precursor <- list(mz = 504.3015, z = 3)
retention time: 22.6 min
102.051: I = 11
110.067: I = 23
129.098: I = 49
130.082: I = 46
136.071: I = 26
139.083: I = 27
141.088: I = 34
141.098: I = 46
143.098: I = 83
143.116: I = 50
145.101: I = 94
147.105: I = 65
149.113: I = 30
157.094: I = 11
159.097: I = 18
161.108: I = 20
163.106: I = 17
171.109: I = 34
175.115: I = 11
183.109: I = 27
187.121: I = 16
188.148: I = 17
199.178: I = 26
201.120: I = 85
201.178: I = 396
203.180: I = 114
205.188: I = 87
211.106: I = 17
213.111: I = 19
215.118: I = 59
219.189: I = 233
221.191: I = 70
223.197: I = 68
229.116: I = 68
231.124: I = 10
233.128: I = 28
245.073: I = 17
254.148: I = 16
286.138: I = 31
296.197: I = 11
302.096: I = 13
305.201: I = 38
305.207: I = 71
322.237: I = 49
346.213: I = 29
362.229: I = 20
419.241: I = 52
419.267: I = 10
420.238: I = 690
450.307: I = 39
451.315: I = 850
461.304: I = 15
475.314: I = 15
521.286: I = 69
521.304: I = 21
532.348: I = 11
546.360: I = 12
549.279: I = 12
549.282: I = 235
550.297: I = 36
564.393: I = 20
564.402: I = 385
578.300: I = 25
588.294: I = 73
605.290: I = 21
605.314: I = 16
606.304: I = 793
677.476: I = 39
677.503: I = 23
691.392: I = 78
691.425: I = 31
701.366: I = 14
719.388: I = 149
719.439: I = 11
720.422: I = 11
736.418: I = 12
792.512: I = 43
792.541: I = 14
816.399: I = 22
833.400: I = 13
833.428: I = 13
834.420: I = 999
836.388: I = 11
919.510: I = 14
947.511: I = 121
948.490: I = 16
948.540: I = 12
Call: (itraq8)-DEGIDLLK(itraq8), probability 99%
Calculated monoisotopic mass: 1509.8864 Da | Error: -2.5 ppm | Matched intensity: 64% | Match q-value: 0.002 | Precursor neutral mass: 1509.883 Da
Labelled peaks: {"229.116": "internal ID", "286.138": "internal GID", "420.238": "b1", "451.315": "y1", "521.286": "a2", "549.282": "b2", "564.402": "y2", "578.300": "a3", "588.294": "b3-H2O", "606.304": "b3", "677.476": "y3", "691.392": "a4", "701.366": "b4-H2O", "719.388": "b4", "792.512": "y4", "816.399": "b5-H2O", "834.420": "b5", "947.511": "b6"}

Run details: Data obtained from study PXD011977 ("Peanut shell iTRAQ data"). Organism: Arachis hypogaea. Sample conditions: run type: fraction series; material: shell; extract: high-pH reversed-phase peptide fraction; itraq channels: mixed treatment conditions. Proteins were subjected to digestion with trypsin. The instrument in this experiment was TripleTOF 5600.